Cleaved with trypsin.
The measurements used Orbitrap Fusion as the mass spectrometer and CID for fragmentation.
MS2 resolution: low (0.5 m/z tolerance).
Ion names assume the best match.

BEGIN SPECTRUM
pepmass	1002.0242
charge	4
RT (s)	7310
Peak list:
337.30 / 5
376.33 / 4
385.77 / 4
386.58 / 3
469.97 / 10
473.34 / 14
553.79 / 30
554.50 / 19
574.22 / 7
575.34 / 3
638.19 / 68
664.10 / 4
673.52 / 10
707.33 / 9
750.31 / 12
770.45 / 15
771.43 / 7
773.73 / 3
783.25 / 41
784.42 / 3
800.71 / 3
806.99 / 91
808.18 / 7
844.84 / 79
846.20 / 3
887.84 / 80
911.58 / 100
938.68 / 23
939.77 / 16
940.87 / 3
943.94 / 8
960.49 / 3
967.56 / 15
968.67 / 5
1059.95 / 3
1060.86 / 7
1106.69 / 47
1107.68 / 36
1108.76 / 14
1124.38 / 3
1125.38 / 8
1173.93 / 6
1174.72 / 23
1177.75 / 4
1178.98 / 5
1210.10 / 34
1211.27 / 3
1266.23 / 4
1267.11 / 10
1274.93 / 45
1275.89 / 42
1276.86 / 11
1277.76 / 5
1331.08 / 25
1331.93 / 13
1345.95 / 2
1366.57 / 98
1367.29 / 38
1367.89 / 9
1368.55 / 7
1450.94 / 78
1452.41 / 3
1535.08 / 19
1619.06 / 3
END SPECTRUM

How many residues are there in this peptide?
31 residues.

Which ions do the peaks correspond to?
337.30: y4^2+
376.33: y1
385.77: y5^2+
469.97: y7^2+
473.34: y2
553.79: y9^2+
574.22: y3
575.34: y3 iso1
638.19: y11^2+
673.52: y4
770.45: y5
771.43: y5 iso1
938.68: y7
939.77: y7 iso1
943.94: y17^2+
1059.95: b14^2+
1106.69: y9
1107.68: y9 iso1
1177.75: y10
1266.23: b18^2+
1274.93: y11
1275.89: y11 iso1
1331.08: b19^2+
1345.95: y12
1366.57: b20^2+

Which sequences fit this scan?
(tmt)-AEEEEEVK(tmt)EEEEAEEVALEAPAPAPAPVTPK(tmt) 99%

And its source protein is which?
S1 motif domain-containing protein (PAPYR_8784, A0ABQ8UCD2), residues 253 to 283.